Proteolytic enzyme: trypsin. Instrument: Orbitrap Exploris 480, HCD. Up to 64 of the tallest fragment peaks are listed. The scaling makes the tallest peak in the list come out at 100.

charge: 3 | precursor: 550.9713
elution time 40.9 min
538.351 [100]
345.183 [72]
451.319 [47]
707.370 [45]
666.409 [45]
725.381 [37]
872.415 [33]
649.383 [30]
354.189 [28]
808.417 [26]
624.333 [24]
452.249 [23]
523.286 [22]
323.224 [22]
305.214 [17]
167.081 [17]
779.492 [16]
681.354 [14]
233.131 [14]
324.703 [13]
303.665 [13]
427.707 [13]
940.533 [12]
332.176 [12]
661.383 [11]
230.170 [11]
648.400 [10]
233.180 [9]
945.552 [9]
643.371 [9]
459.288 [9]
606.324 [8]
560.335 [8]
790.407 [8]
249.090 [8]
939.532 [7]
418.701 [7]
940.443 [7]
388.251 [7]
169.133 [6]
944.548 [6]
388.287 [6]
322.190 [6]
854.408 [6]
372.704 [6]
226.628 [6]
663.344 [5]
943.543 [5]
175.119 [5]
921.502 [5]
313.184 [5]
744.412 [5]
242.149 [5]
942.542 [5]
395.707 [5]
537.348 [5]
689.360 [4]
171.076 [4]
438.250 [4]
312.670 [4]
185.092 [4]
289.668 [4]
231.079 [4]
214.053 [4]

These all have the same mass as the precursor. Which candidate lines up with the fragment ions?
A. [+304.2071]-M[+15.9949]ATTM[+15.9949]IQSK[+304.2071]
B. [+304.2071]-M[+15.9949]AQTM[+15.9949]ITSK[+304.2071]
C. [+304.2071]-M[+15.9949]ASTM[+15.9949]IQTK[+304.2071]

A
How many b and y ions does each candidate match? 9 for A, 4 for B and 4 for C.

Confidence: near certain
Labelled peaks:
m/z 451.32: y1 +K[+304.2071]
m/z 538.35: y2 +S
m/z 666.41: y3 +Q
m/z 779.49: y4 +I
m/z 452.25: b1 +[+304.2071]-M[+15.9949]
m/z 523.29: b2 +A
m/z 624.33: b3 +T
m/z 725.38: b4 +T
m/z 872.42: b5 +M[+15.9949]
m/z 648.40: y3-H2O
m/z 649.38: y3-NH3
m/z 324.70: y3-H2O++
m/z 459.29: b2-CH4SO
m/z 560.34: b3-CH4SO
m/z 606.32: b3-H2O
m/z 661.38: b4-CH4SO
m/z 707.37: b4-H2O
m/z 808.42: b5-CH4SO
m/z 854.41: b5-H2O
m/z 921.50: b6-CH4SO
m/z 231.08: internal TM[+15.9949]-H2O
m/z 242.15: internal IQ
m/z 249.09: internal TM[+15.9949]
m/z 305.21: tag ion